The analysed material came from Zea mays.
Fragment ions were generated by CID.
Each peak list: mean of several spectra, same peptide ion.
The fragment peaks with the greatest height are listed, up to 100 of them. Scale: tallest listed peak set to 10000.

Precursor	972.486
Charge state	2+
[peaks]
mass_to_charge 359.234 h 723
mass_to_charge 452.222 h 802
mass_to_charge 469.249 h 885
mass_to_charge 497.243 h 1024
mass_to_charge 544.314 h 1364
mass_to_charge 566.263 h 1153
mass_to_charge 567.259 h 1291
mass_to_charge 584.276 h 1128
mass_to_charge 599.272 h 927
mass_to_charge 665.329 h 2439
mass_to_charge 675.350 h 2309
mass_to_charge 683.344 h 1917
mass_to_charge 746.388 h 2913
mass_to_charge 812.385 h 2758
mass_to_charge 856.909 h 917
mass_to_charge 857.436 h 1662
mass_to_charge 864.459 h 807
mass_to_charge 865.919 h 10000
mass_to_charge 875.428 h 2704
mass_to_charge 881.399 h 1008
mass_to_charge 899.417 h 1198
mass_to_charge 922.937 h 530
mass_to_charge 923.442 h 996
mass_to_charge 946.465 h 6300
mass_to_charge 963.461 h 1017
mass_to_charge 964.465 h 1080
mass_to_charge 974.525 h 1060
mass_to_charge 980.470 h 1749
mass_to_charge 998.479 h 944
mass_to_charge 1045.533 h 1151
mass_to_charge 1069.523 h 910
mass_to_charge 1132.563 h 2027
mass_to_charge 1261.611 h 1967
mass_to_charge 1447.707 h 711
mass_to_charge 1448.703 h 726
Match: VNPWSVESVAEAMNAALR
Chance of being right: 99%
Also possible: none close
Mods: none; Monoisotopic mass: 1942.9571 Da; Explained intensity: 89%; Cleavages seen: 13 of 17; Order not fixed by the main ion series: P3-W4, N14-A15, A16-R18
Fragment assignments: 359.234 y3, 469.249 a4, 497.243 b4, 544.314 y5, 566.263 b5-18, 584.276 b5, 599.272 internal PWSVE, 665.329 b6-18, 675.350 y6, 683.344 b6, 746.388 y7, 812.385 b7, 856.909 y16-18^2+, 865.919 y16^2+, 875.428 y8, 881.399 b8-18, 899.417 b8, 922.937 y17^2+, 923.442 y17^2+ M+1, 946.465 y9, 963.461 precursor-18^2+, 980.470 b9-18, 998.479 b9, 1045.533 y10, 1069.523 b10, 1132.563 y11, 1261.611 y12, 1447.707 y14, 1448.703 y14 M+1